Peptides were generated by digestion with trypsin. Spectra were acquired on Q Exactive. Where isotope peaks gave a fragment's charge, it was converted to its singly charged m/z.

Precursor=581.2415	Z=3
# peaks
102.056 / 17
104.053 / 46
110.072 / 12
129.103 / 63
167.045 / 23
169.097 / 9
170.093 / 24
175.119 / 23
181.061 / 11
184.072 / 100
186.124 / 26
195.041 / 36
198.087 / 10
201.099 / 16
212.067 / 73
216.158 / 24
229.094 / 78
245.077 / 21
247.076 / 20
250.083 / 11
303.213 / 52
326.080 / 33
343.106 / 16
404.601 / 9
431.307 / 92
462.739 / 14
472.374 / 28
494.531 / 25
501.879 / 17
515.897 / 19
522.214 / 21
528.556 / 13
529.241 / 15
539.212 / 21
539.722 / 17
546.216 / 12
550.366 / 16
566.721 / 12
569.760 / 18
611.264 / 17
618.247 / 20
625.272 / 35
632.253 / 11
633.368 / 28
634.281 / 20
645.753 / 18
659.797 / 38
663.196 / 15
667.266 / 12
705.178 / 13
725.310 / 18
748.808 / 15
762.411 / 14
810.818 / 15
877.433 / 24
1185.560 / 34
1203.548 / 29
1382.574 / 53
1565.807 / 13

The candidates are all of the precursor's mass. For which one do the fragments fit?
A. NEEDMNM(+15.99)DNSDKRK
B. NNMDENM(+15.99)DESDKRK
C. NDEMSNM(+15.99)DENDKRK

Answer: B

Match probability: 99%
Fragment ions: y2 303.21; y3 431.31; y3 2+ 216.16; y5 633.37; y6 762.41; y7 877.43; y9 2+ 569.76; y10 2+ 634.28; y11 1382.57; b2 229.09; y1-H2O 129.10; y10-H2O 2+ 625.27; y12-NH3 2+ 748.81; b2-NH3 212.07; b3-NH3 343.11; a2 201.10; imm. E 102.06; imm. M 104.05